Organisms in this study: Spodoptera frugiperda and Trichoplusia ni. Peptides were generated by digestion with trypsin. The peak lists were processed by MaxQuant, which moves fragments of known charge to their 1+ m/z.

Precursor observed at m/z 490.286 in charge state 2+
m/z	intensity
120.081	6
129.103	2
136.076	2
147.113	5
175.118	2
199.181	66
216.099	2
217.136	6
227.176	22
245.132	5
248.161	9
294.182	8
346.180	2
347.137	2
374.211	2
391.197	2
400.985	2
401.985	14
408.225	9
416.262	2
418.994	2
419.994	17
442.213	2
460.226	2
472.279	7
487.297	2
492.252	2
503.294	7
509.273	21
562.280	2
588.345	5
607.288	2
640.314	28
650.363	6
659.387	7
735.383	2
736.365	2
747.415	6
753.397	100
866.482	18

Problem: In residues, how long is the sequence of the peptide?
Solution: Length: 8 residues.

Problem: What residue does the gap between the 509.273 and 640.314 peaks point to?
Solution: The gap amounts to 131.041; the matching residue is methionine (M) at residue mass 131.040.

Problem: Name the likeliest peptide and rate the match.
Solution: IILMTNFK
Estimated confidence: very strong
Lower-ranked matches: none in contention

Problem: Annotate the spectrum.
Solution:
| m/z | ion |
|---|---|
| 147.113 | y1+ +K |
| 294.182 | y2+ +F |
| 408.225 | y3+ +N |
| 509.273 | y4+ +T |
| 640.314 | y5+ +M |
| 753.397 | y6+ +L |
| 866.482 | y7+ +I |
| 227.176 | b2+ +II |
| 129.103 | y1-H2O+ |
| 391.197 | y3-NH3+ |
| 735.383 | y6-H2O+ |
| 736.365 | y6-NH3+ |
| 199.181 | a2+ |
| 216.099 | TN internal |
| 217.136 | LM-CO internal |
| 245.132 | LM internal |
| 346.180 | LMT internal |
| 347.137 | MTN internal |
| 460.226 | LMTN internal |
| 120.081 | imm. F |

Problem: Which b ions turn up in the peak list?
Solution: b2.